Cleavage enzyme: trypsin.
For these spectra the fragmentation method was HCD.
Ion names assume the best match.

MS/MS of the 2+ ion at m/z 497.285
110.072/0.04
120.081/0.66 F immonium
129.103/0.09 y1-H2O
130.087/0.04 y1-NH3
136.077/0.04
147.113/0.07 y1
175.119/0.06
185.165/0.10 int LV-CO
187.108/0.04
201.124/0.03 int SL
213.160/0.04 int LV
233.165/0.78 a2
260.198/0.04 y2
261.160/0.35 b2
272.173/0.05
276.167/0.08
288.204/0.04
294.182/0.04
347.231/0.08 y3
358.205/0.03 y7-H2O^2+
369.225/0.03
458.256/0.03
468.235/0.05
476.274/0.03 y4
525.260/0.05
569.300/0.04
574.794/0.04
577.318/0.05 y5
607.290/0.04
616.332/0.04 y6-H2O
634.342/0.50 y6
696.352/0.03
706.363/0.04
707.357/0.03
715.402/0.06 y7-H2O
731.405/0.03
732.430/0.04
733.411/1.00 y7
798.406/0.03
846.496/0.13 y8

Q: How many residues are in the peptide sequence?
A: Residue count: 9.

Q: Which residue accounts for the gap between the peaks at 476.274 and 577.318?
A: It works out to 101.044, which fits threonine (T) (residue mass 101.048).

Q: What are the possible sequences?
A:
  FLVGTQ[Deamidated]SLK	99%

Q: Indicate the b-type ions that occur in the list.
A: b2.